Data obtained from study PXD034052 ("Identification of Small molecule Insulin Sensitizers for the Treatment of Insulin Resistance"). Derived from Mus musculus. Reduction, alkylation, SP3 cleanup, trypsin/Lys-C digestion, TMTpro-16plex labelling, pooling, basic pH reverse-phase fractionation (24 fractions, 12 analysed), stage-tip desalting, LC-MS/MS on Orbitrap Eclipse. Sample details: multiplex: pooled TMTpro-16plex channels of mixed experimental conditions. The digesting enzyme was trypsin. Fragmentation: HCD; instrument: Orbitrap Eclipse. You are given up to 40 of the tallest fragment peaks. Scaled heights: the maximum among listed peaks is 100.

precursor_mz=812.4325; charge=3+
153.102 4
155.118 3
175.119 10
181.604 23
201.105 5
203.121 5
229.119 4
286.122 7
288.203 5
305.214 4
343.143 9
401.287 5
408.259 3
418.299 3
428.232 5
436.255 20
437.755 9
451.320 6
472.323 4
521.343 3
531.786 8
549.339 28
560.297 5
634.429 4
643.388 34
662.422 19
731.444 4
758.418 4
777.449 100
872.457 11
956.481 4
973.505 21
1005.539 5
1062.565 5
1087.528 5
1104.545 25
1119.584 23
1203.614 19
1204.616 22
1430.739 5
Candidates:
- [TMTpro]-MLLDPMGGIVMTNDGNAILR: firm
Modifications: a TMTpro tag on the N-terminus; Molecular formula: C98[13C]7H180N26[15N]2O31S3; Precursor error: +2.0 ppm; Intensity explained: 83%; Order not shown by the fragments: P5-M6, G15-N16
Ions assigned: y1 +R = 175.119, y2 +L = 288.203, y3 +I = 401.287, y4 +A = 472.323, y6 +GN = 643.388, y7 +D = 758.418, y8 +N = 872.457, y9 +T = 973.505, y10 +M = 1104.545, y11 +V = 1203.614, y14 +GGI = 1430.739, b1 +[TMTpro]-M = 436.255, b2 +L = 549.339, b3 +L = 662.422, b4 +D = 777.449, b6 +PM = 1005.539, b7 +G = 1062.565, b8 +G = 1119.584, y9-NH3 = 956.481, y10-NH3 = 1087.528, a1 = 408.259, a2 = 521.343, a3 = 634.429, int LD = 229.119, int PMG = 286.122, int PMGG = 343.143, intact tag = 305.214, y11 isotope = 1204.616